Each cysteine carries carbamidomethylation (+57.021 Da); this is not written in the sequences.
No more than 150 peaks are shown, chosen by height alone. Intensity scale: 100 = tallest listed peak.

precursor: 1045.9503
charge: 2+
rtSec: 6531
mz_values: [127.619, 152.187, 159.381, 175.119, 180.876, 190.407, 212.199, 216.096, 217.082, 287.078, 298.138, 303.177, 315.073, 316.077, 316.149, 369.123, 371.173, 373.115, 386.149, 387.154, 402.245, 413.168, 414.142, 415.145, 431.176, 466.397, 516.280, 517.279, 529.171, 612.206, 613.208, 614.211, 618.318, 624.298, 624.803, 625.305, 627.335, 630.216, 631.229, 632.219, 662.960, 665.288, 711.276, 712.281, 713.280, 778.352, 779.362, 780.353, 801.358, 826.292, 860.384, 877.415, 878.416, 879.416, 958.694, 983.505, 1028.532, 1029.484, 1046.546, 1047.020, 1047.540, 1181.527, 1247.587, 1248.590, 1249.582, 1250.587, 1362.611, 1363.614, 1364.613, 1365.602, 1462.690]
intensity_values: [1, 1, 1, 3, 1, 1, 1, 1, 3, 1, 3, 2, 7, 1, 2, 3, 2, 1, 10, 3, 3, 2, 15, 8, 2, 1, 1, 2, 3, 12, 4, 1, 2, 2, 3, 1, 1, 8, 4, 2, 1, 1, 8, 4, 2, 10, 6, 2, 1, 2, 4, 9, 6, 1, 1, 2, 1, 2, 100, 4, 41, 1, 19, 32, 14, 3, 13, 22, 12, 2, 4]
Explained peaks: 175.119 -> y1, 217.082 -> internal DT, 287.078 -> a3, 298.138 -> internal VDT-H2O, 303.177 -> y2, 315.073 -> b3, 316.077 -> b3 isotope, 316.149 -> internal VDT, 371.173 -> internal PCI, 373.115 -> internal DPC, 386.149 -> a4, 387.154 -> a4 isotope, 402.245 -> y3, 413.168 -> internal N[-17.0265]VDT, 414.142 -> b4, 415.145 -> b4 isotope, 431.176 -> internal DTVD, 517.279 -> y4, 529.171 -> b5, 612.206 -> b6-H2O, 613.208 -> b6-H2O isotope, 614.211 -> b6-H2O 2nd isotope, 618.318 -> y5, 624.298 -> y10 2+, 624.803 -> y10 2+ isotope, 625.305 -> y10 2+ 2nd isotope, 630.216 -> b6, 711.276 -> b7-H2O, 712.281 -> b7-H2O isotope, 713.280 -> b7-H2O 2nd isotope, 778.352 -> y6, 779.362 -> y6 isotope, 826.292 -> b8-H2O, 860.384 -> y7-NH3, 877.415 -> y7, 878.416 -> y7 isotope, 879.416 -> y7 2nd isotope, 1247.587 -> y10, 1362.611 -> y11
Interpretation: CGN[-17.0265]VDTVDPCIVCTDVQR - moderate
Measured neutral mass: 2089.886 Da

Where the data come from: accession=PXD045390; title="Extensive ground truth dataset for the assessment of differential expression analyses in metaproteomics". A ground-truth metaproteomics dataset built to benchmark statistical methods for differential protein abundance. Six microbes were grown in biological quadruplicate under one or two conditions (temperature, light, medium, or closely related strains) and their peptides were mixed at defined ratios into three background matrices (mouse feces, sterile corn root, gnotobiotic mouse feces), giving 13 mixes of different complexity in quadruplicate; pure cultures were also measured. Cleavage enzyme: trypsin. Instrument used: Orbitrap Exploris 480. Fragmentation used: HCD.